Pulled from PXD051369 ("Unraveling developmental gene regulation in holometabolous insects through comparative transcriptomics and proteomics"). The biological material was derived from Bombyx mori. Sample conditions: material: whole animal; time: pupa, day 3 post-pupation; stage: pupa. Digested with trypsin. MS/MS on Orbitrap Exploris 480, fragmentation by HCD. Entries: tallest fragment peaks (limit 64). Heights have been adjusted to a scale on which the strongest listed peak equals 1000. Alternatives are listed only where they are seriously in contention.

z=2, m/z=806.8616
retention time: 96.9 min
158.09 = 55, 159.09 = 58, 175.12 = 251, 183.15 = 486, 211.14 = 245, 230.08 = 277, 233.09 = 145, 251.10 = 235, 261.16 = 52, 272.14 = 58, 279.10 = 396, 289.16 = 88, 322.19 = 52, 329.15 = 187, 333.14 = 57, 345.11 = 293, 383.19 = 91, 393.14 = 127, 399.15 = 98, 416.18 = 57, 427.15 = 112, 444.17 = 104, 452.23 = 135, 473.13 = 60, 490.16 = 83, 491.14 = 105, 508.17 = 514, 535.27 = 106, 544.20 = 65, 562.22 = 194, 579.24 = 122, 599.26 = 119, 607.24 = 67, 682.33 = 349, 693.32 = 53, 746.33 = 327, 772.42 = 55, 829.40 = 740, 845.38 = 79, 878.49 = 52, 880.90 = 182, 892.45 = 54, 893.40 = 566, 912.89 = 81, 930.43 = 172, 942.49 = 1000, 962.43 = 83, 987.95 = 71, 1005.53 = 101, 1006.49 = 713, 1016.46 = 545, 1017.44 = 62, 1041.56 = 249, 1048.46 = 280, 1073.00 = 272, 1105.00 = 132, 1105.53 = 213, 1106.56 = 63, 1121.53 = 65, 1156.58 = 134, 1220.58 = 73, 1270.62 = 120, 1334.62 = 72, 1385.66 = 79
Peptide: YDNDVLFFM(ox)YNR - 0.99
Intensity explained: 62%
Order taken from the database: Y1-D2
Peak assignments: 175.12: y1 +R, 289.16: y2 +N, 452.23: y3 +Y, 599.26: y4 +M(ox), 746.33: y5 +F, 893.40: y6 +F, 1006.49: y7 +L, 1220.58: y9 +DV, 1334.62: y10 +N, 279.10: b2 +YD, 393.14: b3 +N, 508.17: b4 +D, 607.24: b5 +V, 158.09: y1-NH3, 272.14: y2-NH3, 535.27: y4-CH4SO, 682.33: y5-CH4SO, 829.40: y6-CH4SO, 942.49: y7-CH4SO, 1041.56: y8-CH4SO, 1156.58: y9-CH4SO, 1270.62: y10-CH4SO, 1385.66: y11-CH4SO, 490.16: b4-H2O, 491.14: b4-NH3, 251.10: a2, 579.24: a5, 329.15: int NDV, 345.11: int DND, 444.17: int DNDV